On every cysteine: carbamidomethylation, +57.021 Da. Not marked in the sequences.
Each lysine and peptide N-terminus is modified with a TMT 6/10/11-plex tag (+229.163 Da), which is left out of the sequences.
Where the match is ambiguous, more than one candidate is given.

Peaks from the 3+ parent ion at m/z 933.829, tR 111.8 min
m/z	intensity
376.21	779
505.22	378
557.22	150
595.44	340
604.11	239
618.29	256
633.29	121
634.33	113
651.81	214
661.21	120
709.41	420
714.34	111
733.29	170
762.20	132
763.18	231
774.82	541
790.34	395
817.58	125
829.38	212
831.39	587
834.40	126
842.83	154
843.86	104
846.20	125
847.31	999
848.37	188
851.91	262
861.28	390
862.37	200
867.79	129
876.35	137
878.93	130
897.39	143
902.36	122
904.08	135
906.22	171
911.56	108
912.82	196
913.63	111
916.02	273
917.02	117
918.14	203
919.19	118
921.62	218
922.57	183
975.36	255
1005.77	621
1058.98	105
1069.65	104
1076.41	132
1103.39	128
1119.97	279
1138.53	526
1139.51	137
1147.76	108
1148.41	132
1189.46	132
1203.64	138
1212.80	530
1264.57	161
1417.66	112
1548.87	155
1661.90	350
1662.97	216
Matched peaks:
ion	m/z
y1 +K	376.21
y2 +E	505.22
y3 +L	618.29
y4 +D	733.29
y5 +G	790.34
y6 +G	847.31
y7 +Q	975.36
y8 +Y	1138.53
b5	762.20
b6 +V	861.28
b8 +SQ	1076.41
b9 +I	1189.46
b9^2	595.44
b10^2 +L	651.81
b11 +D	1417.66
b11^2	709.41
b12^2 +M	774.82
b13 +I	1661.90
b13^2	831.39
b14^2 +Y	912.82
b16^2 +QG	1005.77
b20^2	1212.80
y6-H2O	829.38
b14-H2O^2	904.08
b20-H2O^2	1203.64
y6 isotope	848.37
y8 isotope	1139.51
b13 isotope	1662.97
First choice: SGTTWVSQILDMIYQGGDLEK
Conf.: near certain, 99%
Elemental formula: C119[13C]8H201N27[15N]2O39S
Calculated mass: 2798.4566 Da
Intensity explained: 63%
Cleavages seen: 15 of 20
Neutral mass: 2798.465 Da
Order not fixed by the main ion series: S1-W5, S7-Q8

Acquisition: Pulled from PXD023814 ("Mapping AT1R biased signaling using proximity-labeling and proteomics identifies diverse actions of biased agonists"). The sample derives from Homo sapiens. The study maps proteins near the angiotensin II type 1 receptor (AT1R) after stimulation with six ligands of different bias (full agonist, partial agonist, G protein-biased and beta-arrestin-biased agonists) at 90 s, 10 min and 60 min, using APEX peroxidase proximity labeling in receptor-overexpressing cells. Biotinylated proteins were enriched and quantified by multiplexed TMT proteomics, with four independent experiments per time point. Peptides were generated by digestion with trypsin. Precursors were fragmented using CID. Fragment m/z values are accurate only to about 0.5.